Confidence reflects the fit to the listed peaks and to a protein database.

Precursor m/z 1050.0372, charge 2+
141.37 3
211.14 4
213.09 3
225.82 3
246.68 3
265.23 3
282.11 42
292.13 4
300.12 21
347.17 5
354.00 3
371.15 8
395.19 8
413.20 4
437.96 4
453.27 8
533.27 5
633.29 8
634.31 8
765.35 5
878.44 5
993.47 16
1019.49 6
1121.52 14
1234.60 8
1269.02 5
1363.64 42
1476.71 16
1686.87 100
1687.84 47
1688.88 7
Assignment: DPSLPLLELQDIMTSVS[+27.9949]GR, 80%; or another sequence or form, 20%
Identified fragments: 211.14 (internal-LP) | 213.09 (b2) | 282.11 (b3-18) | 300.12 (b3) | 347.17 (y3) | 395.19 (b4-18) | 413.20 (b4) | 453.27 (internal-PLLE) | 533.27 (y5) | 634.31 (y6) | 765.35 (y7) | 878.44 (y8) | 993.47 (y9) | 1121.52 (y10) | 1234.60 (y11) | 1363.64 (y12) | 1686.87 (y15)

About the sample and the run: Sample from Homo sapiens. HCT116 cells, doxorubicin 1 µM and biotin 50 µM for 24 h, RIPA lysis, streptavidin bead enrichment of biotinylated proteins, on-bead trypsin digestion, label-free LC-MS/MS on Q Exactive (HCD). The sample: strain: HCT116; material: cells; treatment: doxorubicin and biotin; dose: doxorubicin 1 µM; biotin 50 µM; time: 24 h; medium: McCoy's 5A with dialyzed FBS; extract: streptavidin enrichment of biotinylated proteins. The protease used was trypsin. The experiment used Q Exactive as its mass spectrometer. Charge deconvolution was applied to those fragments whose charge was readable.